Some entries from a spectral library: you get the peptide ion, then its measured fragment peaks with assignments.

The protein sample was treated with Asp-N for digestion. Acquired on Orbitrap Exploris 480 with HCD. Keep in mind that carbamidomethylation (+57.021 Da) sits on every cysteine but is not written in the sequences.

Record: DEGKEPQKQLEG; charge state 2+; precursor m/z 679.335
129.102:999
181.061:83
186.124:729 int. GK
187.072:383 y2-H2O
195.113:101
197.129:62
199.072:81
205.082:107 y2
214.155:69 int. QL-CO
215.139:126 int. LE-CO
217.082:477 a2
226.119:237 int. PQ
240.135:103
242.150:89 int. QL
243.134:232 int. LE
245.077:425 b2
297.156:117 int. EGK-H2O
302.098:66 b3
315.167:152 int. EGK
318.167:111 y3
337.152:76
354.214:345 int. PQK
370.246:67 int. KQL
412.184:80 b4-H2O
428.214:59 y4-H2O
430.193:161 b4
444.211:87 int. EGKE
455.260:79
464.263:92
465.240:147
482.272:210 int. PQKQ
511.748:185 b9-H2O++
519.783:75 y9-H2O++
520.756:255 b9++
531.243:85 a5
541.226:261 b5-H2O
557.299:118 y10++
559.237:839 b5
563.300:118
568.290:71 b10-H2O++
574.320:236 y5
577.295:182 b10++
593.305:104
595.357:204 int. PQKQL
621.819:73 y11++
641.817:125 b11++
670.332:77 prec-H2O++
670.823:100 prec-NH3++
706.391:100
707.383:63
724.398:321 int. PQKQLE
781.423:69 y7-H2O
782.410:93 y7-NH3
784.348:189 b7
796.437:70
799.431:820 y7
909.516:124
910.466:91 y8-H2O
912.442:195 b8
928.474:205 y8
1022.488:159 b9-H2O
1038.560:92 y9-H2O
1040.505:129 b9
1113.595:80 y10
Probability: 0.99

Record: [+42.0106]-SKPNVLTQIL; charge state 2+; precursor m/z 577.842
129.066:95
129.102:523
130.050:68 b1
132.102:615 y1
195.077:42
197.128:199 int. LT-H2O
212.103:280 int. PN
214.155:62 int. QI-CO
215.140:46 int. LT
230.114:360 int. TQ
240.135:66 b2-H2O
242.150:45 int. QI
245.186:435 y2
283.176:62
284.659:40 b5++
298.177:56
311.172:413 int. PNV
325.187:98 int. LTQ-H2O
341.202:83 b6++
343.197:143 int. LTQ
351.166:74
355.235:78 y3-H2O
374.207:50
382.719:362 b7-H2O++
391.230:113
391.724:211 b7++
396.260:62
424.255:268 int. PNVL
434.204:43
439.267:89 int. KPNV
446.749:63 b8-H2O++
452.213:62 b4-NH3
469.241:210 b4
480.781:56
507.291:110
525.303:109 int. PNVLT
540.315:114 a5
550.299:266 b5-H2O
551.281:71 b5-NH3
552.349:110
568.309:999 b5
582.327:45
635.392:67
636.378:49
651.346:98
653.361:129 int. PNVLTQ
653.407:81
663.384:155 b6-H2O
664.372:82 b6-NH3
679.344:47
681.393:370 b6
746.422:61
764.432:547 b7-H2O
779.406:45
781.458:292
782.447:183 b7
799.469:143
874.479:102
875.464:130
876.456:68
892.488:334 b8-H2O
893.480:250 b8-NH3
910.500:507 b8
1023.585:40 b9
Probability: 0.99

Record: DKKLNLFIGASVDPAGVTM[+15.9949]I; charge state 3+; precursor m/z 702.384
120.081:688 F immonium
129.103:999
132.102:209 y1
136.076:264
141.102:102
157.098:86
159.092:105
159.113:109
167.082:104
169.098:169
183.113:87
183.150:90
187.108:222
200.139:83
201.124:272
214.054:116
215.139:293 y2-CH4SO
216.098:130 int. GAS
226.119:276 b2-H2O
228.135:122 int. AGV
229.119:86
233.132:133
233.165:182
240.135:178
249.091:306
253.094:157
279.138:494 y2
297.157:119
297.193:132
302.135:158 int. SVD
316.188:110 y3-CH4SO
320.690:82
325.188:194 int. PAGV
341.146:122 int. DPAG
380.185:348 y3
400.162:96
408.226:179
416.260:154
426.237:94 int. PAGVT
485.311:90 b4
593.295:82
599.359:80 b5
640.368:138 y7-CH4SO
686.355:91 y7-H2O
704.372:153 y7
712.438:168 b6
740.379:97
755.389:125
764.396:94
785.436:131 b15++
787.446:97
813.948:191 b16++
819.390:97 y8
846.434:88
859.506:210 b7
905.007:81 b18-H2O++
905.500:109 b18-NH3++
935.485:104
972.589:280 b8
1045.565:91
1100.659:112 b10
1149.638:85
1187.677:83 b11
1401.777:196 b13
Probability: 0.99